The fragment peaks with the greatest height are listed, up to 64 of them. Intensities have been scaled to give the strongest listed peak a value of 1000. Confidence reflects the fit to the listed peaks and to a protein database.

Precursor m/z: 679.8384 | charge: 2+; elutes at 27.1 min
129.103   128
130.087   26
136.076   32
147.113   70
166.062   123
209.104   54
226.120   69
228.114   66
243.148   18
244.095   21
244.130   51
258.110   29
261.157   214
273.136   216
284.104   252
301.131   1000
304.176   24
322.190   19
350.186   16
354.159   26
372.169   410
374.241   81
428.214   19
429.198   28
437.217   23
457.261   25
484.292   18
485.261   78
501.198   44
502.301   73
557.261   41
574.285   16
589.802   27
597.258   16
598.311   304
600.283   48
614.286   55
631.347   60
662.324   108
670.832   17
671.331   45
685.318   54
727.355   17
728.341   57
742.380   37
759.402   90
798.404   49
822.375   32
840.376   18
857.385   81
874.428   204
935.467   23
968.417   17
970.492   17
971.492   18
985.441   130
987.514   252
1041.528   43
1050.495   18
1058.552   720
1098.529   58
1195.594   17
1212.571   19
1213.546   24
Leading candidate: YHAIDQEQINK (confidence 99%)
Precursor mass error: -0.3 ppm
Share of listed intensity explained: 82%
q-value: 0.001
From protein: Uncharacterized protein (MEDL_48358, A0A8S3TQ41)
Species: Mytilus edulis
Residues whose order the peaks leave open: none
Identified fragments:
129.103: y(1)-H2O
130.087: y(1)-NH3
136.076: Y immonium
147.113: y(1)
209.104: int(HA)
243.148: y(2)-H2O
244.095: int(DQ)
244.130: y(2)-NH3
258.110: int(QE)
261.157: y(2)
273.136: a(2)
301.131: b(2)
322.190: int(HAI)
354.159: b(3)-H2O
372.169: b(3)
374.241: y(3)
428.214: int(AIDQ)
429.198: b(7)++
437.217: int(HAID)
484.292: y(4)-H2O
485.261: y(8)-H2O++
501.198: int(DQEQ)
502.301: y(4)
589.802: y(10)-NH3++
598.311: y(10)++
600.283: b(5)
631.347: y(5)
670.832: parent-H2O++
671.331: parent-NH3++
728.341: b(6)
742.380: y(6)-NH3
759.402: y(6)
857.385: b(7)
874.428: y(7)
968.417: b(8)-NH3
970.492: y(8)-NH3
971.492: y(8)-NH3 13C
985.441: b(8)
987.514: y(8)
1041.528: y(9)-NH3
1058.552: y(9)
1098.529: b(9)
1212.571: b(10)

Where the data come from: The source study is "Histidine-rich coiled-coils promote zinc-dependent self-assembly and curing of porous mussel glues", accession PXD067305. Species sampled: Mytilus edulis. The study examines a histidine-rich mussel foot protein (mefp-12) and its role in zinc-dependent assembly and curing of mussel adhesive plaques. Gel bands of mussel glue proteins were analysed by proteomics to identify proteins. Proteolysis was carried out with trypsin. The peptides were measured on Orbitrap Fusion.